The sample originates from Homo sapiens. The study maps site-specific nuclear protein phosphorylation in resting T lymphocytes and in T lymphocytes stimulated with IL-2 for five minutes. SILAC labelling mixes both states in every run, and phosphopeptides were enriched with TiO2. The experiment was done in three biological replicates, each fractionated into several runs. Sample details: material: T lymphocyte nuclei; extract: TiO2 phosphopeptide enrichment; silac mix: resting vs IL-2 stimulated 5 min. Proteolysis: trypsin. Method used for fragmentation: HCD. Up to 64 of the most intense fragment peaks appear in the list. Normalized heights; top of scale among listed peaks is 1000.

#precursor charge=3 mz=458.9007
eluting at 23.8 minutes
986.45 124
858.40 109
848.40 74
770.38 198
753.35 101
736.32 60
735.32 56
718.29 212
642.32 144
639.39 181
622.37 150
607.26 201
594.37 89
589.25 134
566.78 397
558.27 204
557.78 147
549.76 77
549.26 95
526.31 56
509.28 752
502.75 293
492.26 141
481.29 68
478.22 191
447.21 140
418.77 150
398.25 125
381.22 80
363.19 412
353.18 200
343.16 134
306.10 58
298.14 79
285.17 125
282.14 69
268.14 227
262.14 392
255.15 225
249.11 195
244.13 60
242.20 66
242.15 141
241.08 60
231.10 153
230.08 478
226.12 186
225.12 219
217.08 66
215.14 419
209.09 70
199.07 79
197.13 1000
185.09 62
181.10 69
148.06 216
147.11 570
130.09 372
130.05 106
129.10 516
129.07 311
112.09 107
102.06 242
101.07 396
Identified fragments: y1+ +K (147.11) | y2+ +D (262.14) | y3+ +T (363.19) | y4+ +D (478.22) | y5+ +E (607.26) | y6+ +Q (735.32) | y7+ +L (848.40) | y8++ +R (502.75) | y9++ +Q (566.78) | y1-H2O+ (129.10) | y1-NH3+ (130.09) | y2-H2O+ (244.13) | y4-NH3++ (231.10) | y5-H2O+ (589.25) | y6-NH3+ (718.29) | y9-H2O++ (557.78) | y9-NH3++ (558.27) | b2-H2O+ (225.12) | b3-H2O+ (353.18) | b4-H2O+ (509.28) | b4-H2O++ (255.15) | b5-H2O+ (622.37) | a1+ (102.06) | a2+ (215.14) | internal-DT-H2O (199.07) | internal-DT (217.08) | internal-IQ (242.15) | internal-QR (285.17) | internal-IQR (398.25) | internal-QRLQ (526.31) | imm(Q) (101.07) | imm(R-NH3) (112.09)
Shortlist: {"EIQRLQEDTDK": "almost certain"}
Mods: none; Chemical formula: C56H95N17O23; Calculated monoisotopic mass: 1373.6787 Da; Mass error: +1.2 ppm; Intensity explained: 60%; Cleavages seen: 9 of 10; Protein match: Nucleoprotein TPR (TPR, P12270); Taxon: Homo sapiens